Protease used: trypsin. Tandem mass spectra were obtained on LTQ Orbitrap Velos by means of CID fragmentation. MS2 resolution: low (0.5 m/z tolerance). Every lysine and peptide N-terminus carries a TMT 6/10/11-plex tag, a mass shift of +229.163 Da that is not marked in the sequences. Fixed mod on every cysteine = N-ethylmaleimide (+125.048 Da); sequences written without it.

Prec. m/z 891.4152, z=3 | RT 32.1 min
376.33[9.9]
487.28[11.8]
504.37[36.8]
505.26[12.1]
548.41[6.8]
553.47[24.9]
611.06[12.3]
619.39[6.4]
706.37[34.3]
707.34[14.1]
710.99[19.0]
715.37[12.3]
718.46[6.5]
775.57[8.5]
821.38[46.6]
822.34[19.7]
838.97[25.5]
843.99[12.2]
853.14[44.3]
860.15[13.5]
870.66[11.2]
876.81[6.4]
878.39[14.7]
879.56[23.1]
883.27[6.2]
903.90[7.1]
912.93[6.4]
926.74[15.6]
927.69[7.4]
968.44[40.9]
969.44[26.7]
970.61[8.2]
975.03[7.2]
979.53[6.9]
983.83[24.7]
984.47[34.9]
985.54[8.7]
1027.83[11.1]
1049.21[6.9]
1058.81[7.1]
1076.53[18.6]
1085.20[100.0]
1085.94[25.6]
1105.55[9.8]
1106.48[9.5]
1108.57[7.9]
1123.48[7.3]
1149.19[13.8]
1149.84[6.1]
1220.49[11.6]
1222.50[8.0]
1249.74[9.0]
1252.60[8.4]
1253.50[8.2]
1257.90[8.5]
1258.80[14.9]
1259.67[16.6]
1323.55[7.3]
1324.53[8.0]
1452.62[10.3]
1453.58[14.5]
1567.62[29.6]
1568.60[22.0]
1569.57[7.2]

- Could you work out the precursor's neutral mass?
  The value is 2671.224 Da, the product of (m/z − 1.00728) and 3.

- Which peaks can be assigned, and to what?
  376.33 -> y1 +K, 504.37 -> y2 +Q, 619.39 -> y3 +D, 706.37 -> y4 +S, 821.38 -> y5 +D, 968.44 -> y6 +F, 1105.55 -> y7 +H, 553.47 -> y7^2+, 1220.49 -> y8 +D, 710.99 -> y10^2+ +AE, 979.53 -> y15^2+, 715.37 -> b4, 878.39 -> b5 +Y, 1123.48 -> b8 +SGT, 1252.60 -> b9 +E, 1323.55 -> b10 +A, 1452.62 -> b11 +E, 1567.62 -> b12 +D, 853.14 -> b13^2+ +H, 926.74 -> b14^2+ +F, 983.83 -> b15^2+ +D, 1027.83 -> b16^2+ +S, 1085.20 -> b17^2+ +D, 1149.19 -> b18^2+ +Q, 487.28 -> y2-NH3, 843.99 -> b13-H2O^2+, 975.03 -> b15-H2O^2+, 775.57 -> y11^2+ or b12-H2O^2+, 505.26 -> y2 13C, 707.34 -> y4 13C, 822.34 -> y5 13C, 969.44 -> y6 13C, 1253.50 -> b9 13C, 1568.60 -> b12 13C

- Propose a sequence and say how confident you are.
  CVSAYSGTEAEDHFDSDQK
Certainty: 0.99